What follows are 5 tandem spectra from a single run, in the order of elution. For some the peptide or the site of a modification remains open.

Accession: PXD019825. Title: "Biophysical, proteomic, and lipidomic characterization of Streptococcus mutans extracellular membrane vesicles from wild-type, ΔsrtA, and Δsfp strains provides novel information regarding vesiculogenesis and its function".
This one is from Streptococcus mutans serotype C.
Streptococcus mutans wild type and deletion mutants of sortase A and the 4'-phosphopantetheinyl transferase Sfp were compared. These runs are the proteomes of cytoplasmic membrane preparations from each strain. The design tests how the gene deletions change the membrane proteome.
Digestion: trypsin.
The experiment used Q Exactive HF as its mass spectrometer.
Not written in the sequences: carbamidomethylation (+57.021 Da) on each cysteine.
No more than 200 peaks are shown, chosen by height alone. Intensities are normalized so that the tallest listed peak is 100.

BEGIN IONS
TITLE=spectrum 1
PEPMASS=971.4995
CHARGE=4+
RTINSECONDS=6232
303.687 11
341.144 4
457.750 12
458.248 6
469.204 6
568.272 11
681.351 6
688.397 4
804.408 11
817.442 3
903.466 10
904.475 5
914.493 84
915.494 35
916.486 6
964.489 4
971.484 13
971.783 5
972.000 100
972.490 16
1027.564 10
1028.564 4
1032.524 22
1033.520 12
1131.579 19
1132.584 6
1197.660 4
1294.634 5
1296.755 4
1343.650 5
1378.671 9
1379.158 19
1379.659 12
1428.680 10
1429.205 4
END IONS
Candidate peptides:
1. KISTSASEVEVTSDESTIEQIDHVVAVLPENQVLSK with an M+1 precursor 0.45
2. KISTSASEVEVTSDESTIEQ(+0.98)IDHVVAVLPENQVLSK 0.35
Either deamidation, or the instrument picked a heavier isotope.
Observed mass: 3881.969 Da (M+1 peak)
Identified fragments, taking the likeliest candidate: y8 914.493, y8 isotope 915.494, b10 1032.524, b11 1131.579, y8 2+ 457.750, b10 isotope 1033.520, b8 804.408, internal-PENQV 568.272, y9 1027.564, b9 903.466, b26 2+ 1378.671, internal-PENQ 469.204, y8 2+ isotope 458.248, b11 isotope 1132.584, internal-PENQVL 681.351, b9 isotope 904.475, y9 isotope 1028.564, y6 688.397, y12 1296.755, y11 1197.660, internal-PEN 341.144, y7 817.442

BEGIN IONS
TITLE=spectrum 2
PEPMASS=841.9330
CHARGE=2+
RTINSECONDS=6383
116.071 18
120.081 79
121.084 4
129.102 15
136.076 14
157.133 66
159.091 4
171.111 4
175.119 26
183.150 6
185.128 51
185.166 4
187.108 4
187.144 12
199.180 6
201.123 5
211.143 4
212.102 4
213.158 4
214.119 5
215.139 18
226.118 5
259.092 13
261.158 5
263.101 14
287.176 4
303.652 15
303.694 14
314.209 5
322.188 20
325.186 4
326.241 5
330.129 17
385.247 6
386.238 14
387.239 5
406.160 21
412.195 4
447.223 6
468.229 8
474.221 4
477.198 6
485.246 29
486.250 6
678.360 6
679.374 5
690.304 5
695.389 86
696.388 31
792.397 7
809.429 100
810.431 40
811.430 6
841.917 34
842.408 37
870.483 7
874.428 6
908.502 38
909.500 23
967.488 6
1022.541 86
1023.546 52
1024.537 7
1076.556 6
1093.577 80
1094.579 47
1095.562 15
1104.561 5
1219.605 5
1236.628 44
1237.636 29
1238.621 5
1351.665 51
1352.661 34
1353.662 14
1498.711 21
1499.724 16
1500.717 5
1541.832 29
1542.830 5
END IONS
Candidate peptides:
1. ALFDE(+14.02)ANVNPIYFR 0.90
Monoisotopic mass: 1681.8464 Da; Share of listed intensity explained: 79%; Protein match: Peptide ABC transporter substrate-binding protein (IGS65_006550, A0AAX1K1D8); Observed mass: 1681.851 Da
Identified fragments: y6 809.429, y5 695.389, y8 1022.541, y9 1093.577, Imm-F 120.081, a2 157.133, y8 isotope 1023.546, y11 1351.665, b2 185.128, y9 isotope 1094.579, y10 1236.628, y6 isotope 810.431, y7 908.502, y11 isotope 1352.661, y5 isotope 696.388, y3 485.246, y10 isotope 1237.636, y1 175.119, y7 isotope 909.500, internal-FDE(+14.02) 406.160, y12 1498.711, y2 322.188, internal-DE(+14.02)A 330.129, y12 isotope 1499.724, y11 2nd isotope 1353.662, Imm-Y 136.076, internal-FD 263.101, internal-DE(+14.02) 259.092, y3-NH3 468.229, y6-NH3 792.397, b4 447.223, b8 874.428, internal-PI-CO 183.150, y3 isotope 486.250, y6 2nd isotope 811.430, y9-NH3 1076.556, y5-NH3 678.360, internal-FDE(+14.02)A 477.198, y10-NH3 1219.605, y12 2nd isotope 1500.717, internal-NV 214.119, internal-LF 261.158, internal-PI 211.143, internal-NPI 325.186, Imm-F isotope 121.084, internal-NP 212.102

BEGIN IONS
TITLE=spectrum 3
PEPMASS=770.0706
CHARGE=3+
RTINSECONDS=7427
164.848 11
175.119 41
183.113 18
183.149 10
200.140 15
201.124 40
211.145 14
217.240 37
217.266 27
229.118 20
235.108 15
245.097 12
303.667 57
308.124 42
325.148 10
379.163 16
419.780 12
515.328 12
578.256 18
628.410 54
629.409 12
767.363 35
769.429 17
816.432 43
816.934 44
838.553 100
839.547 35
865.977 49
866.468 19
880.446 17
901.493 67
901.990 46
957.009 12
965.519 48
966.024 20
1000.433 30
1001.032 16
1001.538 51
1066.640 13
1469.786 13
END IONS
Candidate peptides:
1. SGYAQAVTAELENNPLIQVIR + a sodium ion in place of a proton (+21.982 Da) (site open) 0.90
Protein match: Methylenetetrahydrofolate--tRNA-(uracil-5-)-methyltransferase TrmFO (trmFO, P05428); Observed mass: 2307.190 Da
Identified fragments: y7 838.553, y16 2+ 901.493, y5 628.410, y15 2+ 865.977, y17 2+ 965.519, y16 2+ isotope 901.990, y14 2+ isotope 816.934, y14 2+ 816.432, b3 308.124, y1 175.119, internal-VT 201.124, b10 1000.433, y17 2+ isotope 966.024, internal-VT-H2O 183.113, b6 578.256, b4 379.163, y18 2+ 1001.032, internal-YA 235.108, internal-PL 211.145, y9 1066.640, y4 515.328, y17-NH3 2+ 957.009, y7 2+ 419.780, y5 isotope 629.409, internal-PL-CO 183.149

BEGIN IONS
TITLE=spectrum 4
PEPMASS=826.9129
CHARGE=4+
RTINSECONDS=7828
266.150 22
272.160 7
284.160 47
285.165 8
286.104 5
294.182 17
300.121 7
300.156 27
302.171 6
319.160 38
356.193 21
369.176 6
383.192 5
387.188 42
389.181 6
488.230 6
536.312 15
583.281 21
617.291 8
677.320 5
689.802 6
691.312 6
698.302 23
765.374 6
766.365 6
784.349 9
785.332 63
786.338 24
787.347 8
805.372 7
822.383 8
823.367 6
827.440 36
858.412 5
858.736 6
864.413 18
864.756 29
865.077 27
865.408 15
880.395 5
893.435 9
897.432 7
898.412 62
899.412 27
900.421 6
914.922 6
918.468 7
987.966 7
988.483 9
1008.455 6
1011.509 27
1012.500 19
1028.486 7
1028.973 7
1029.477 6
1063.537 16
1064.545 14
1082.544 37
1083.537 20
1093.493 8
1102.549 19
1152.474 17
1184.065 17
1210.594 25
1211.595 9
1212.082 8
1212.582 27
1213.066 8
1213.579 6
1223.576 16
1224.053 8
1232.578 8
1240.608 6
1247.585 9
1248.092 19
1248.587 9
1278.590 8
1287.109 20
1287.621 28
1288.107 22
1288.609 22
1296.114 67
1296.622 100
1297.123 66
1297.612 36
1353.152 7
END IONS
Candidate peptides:
1. ITSIADIPAGYIDKENELIFGIQNDELFK plus a calcium ion in place of two protons (+37.947 Da), site not determined 0.40
Observed mass: 3303.622 Da
Identified fragments: y22 2+ isotope 1296.622, y22 2+ 1296.114, y22 2+ 2nd isotope 1297.123, b3-H2O 284.160, internal-SIAD 387.188, y22-H2O 2+ isotope 1287.621, internal-IAD 300.156, y10 1210.594, internal-IQN 356.193, y22-H2O 2+ 1287.109, y21 2+ isotope 1248.092, y22 3+ 864.413, y2 294.182, y9 1063.537, y4 536.312, y9 isotope 1064.545, y21 2+ 2nd isotope 1248.587, y10 isotope 1211.595, y21 2+ 1247.585, y7 893.435, internal-PAGYID 617.291, b3-H2O isotope 285.165, y20 2+ 1212.082, internal-SIA 272.160, y16 2+ 987.966, y6 765.374, b3 302.171, internal-PAGY 389.181, y15-H2O 2+ 914.922, y6 2+ 383.192

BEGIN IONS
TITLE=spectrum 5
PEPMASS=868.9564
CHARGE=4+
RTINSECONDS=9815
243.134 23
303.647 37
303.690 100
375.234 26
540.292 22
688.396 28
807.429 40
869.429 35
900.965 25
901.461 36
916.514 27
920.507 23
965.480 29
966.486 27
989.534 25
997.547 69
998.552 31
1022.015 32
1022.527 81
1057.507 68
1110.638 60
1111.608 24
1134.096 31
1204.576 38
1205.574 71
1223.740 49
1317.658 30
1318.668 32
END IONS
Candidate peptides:
1. KSALELGGN(+0.98)DAFLILEDADFELLKDTIFFAR 0.75
Observed mass: 3471.796 Da
Identified fragments: y8 997.547, b11 1057.507, y9 1110.638, b12 1204.576, y15 2+ isotope 901.461, b13 isotope 1318.668, y17 2+ 1022.015, y8 isotope 998.552, b13 1317.658, y16 2+ 965.480, y15 2+ 900.965, y4 540.292